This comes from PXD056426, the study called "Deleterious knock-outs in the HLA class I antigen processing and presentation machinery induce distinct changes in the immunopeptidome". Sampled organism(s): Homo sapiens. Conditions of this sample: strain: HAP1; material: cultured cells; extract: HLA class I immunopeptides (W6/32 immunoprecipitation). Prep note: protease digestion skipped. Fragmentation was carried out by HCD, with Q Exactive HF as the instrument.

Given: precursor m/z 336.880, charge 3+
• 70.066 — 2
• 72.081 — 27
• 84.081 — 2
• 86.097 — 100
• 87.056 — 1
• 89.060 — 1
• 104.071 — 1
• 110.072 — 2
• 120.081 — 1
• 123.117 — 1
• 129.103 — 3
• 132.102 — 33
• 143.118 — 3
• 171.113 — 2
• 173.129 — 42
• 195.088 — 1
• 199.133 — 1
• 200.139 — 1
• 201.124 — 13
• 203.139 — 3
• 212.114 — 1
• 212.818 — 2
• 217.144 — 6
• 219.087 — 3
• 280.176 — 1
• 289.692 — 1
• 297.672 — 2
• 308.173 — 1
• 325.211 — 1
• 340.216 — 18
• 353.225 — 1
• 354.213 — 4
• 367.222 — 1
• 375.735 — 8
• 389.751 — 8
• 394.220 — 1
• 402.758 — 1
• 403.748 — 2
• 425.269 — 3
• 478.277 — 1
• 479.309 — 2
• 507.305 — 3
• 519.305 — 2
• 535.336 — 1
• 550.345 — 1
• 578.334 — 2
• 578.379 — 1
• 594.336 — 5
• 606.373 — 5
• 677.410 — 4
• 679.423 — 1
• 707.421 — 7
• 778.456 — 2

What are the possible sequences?
  SLAKHGIVAL (0.98)

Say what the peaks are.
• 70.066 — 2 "unassigned"
• 72.081 — 27 "Imm-V"
• 84.081 — 2 "Imm-K-NH3"
• 86.097 — 100 "Imm-L/I"
• 87.056 — 1 "unassigned"
• 89.060 — 1 "unassigned"
• 104.071 — 1 "unassigned"
• 110.072 — 2 "Imm-H"
• 120.081 — 1 "unassigned"
• 123.117 — 1 "unassigned"
• 129.103 — 3 "unassigned"
• 132.102 — 33 "y1"
• 143.118 — 3 "internal-GI-CO"
• 171.113 — 2 "internal-GI"
• 173.129 — 42 "a2"
• 195.088 — 1 "internal-HG"
• 199.133 — 1 "unassigned"
• 200.139 — 1 "internal-AK"
• 201.124 — 13 "b2"
• 203.139 — 3 "y2"
• 212.114 — 1 "unassigned"
• 212.818 — 2 "unassigned"
• 217.144 — 6 "unassigned"
• 219.087 — 3 "unassigned"
• 280.176 — 1 "unassigned"
• 289.692 — 1 "unassigned"
• 297.672 — 2 "b6++"
• 308.173 — 1 "internal-HGI"
• 325.211 — 1 "unassigned"
• 340.216 — 18 "unassigned"
• 353.225 — 1 "unassigned"
• 354.213 — 4 "b7++"
• 367.222 — 1 "unassigned"
• 375.735 — 8 "unassigned"
• 389.751 — 8 "unassigned"
• 394.220 — 1 "internal-AKHG"
• 402.758 — 1 "unassigned"
• 403.748 — 2 "b8++"
• 425.269 — 3 "unassigned"
• 478.277 — 1 "unassigned"
• 479.309 — 2 "unassigned"
• 507.305 — 3 "unassigned"
• 519.305 — 2 "b5-H2O"
• 535.336 — 1 "unassigned"
• 550.345 — 1 "unassigned"
• 578.334 — 2 "unassigned"
• 578.379 — 1 "unassigned"
• 594.336 — 5 "b6"
• 606.373 — 5 "unassigned"
• 677.410 — 4 "unassigned"
• 679.423 — 1 "a7"
• 707.421 — 7 "b7"
• 778.456 — 2 "unassigned"

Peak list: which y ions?
y1 and y2.

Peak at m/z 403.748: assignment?
m/z 403.748, ion b8++, the first 8 residues (SLAKHGIV), charge 2+.